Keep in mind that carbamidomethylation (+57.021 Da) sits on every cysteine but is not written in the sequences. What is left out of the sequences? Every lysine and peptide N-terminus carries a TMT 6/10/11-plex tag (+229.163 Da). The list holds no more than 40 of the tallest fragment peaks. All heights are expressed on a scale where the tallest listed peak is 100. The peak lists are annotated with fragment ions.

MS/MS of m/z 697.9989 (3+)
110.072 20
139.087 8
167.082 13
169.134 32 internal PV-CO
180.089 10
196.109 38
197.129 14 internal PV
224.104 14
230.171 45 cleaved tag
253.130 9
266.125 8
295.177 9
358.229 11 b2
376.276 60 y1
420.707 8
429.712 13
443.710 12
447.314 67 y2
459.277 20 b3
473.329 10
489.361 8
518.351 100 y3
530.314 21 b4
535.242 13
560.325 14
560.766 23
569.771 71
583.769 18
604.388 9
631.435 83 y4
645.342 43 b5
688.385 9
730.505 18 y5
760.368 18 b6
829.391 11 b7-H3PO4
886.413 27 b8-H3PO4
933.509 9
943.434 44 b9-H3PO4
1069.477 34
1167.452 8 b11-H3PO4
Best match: GATADDS[+79.9663]GGGS[+79.9663]PVLAAK
Match probability: 99%
Next best: none in contention
Mass error: +2.7 ppm
Share of listed intensity explained: 62%
Cleavages seen: 10 of 16
Neutral mass: 2090.975 Da

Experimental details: Sample species: Mus musculus. The sample: strain: C57BL/6J; material: pancreatic islets.